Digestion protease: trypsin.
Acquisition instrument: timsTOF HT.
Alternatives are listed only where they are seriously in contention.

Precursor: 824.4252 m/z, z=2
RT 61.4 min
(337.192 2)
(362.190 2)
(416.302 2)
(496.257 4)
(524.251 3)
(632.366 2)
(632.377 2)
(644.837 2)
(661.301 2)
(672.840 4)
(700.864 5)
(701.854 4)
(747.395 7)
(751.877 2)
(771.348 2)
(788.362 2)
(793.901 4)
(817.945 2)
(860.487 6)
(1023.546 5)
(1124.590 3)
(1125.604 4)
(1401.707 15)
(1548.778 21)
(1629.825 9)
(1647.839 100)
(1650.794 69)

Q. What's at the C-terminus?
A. Lysine (K).

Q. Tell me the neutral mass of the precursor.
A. Taking the proton mass 1.00728 off the m/z and then multiplying by 2 gives 1646.836 Da.

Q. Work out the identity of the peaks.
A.
y(3) +IRK: 416.302
y(5) +SE: 632.377
y(6) +D: 747.395
y(7) +L: 860.487
y(8) +Y: 1023.546
y(9) +T: 1124.590
y(11)++ +GY: 672.840
y(12) +G: 1401.707
y(13) +F: 1548.778
b(5): 524.251
b(7) +TY: 788.362
a(5): 496.257
precursor: 1647.839

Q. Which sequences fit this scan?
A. VFGGYTYLDSEIRK
Probability: 0.99

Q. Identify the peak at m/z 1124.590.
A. That's y(9) at m/z 1124.590, in other words the last 9 residues (TYLDSEIRK), charge 1+.

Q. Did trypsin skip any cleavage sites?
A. The enzyme failed to cut after R13, giving a count of 1.